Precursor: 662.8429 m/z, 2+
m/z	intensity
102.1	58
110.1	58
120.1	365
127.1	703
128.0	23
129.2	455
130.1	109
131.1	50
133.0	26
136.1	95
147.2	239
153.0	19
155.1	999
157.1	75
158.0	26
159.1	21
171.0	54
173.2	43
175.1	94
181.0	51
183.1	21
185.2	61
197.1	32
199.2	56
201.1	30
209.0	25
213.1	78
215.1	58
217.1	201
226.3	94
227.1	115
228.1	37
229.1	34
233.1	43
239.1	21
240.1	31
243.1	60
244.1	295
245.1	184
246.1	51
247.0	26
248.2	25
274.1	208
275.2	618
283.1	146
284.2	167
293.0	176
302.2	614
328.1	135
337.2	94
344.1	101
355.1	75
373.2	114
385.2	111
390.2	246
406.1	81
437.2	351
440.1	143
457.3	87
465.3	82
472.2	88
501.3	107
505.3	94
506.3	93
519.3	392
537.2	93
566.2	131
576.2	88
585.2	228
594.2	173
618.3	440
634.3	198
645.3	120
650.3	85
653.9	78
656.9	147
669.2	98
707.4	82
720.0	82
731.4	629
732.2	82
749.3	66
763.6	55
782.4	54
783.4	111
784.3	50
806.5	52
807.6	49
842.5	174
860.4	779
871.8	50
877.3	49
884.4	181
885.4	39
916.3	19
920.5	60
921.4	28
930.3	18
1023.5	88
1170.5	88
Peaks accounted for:
147.2  y1
275.2  y2
406.1  y3
594.2  y5
731.4  y6
860.4  y7
337.2  b3
465.3  b4
129.2  y1-H2O
653.9  p-H2O++
110.1  immonium H
732.2  y6 isotope
What it could be:
* KHAKEHSTMQK (0.98)
Cleavages seen: 7 of 10
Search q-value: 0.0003
Order not fixed by the main ion series: K1-A3, S7-T8

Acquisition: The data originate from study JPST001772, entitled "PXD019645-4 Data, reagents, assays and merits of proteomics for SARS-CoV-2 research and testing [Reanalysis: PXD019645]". Enzymatic digestion was performed using trypsin. Acquisition instrument: Orbitrap Fusion Lumos. Fragments were measured at unit resolution, so match them within 0.5 m/z.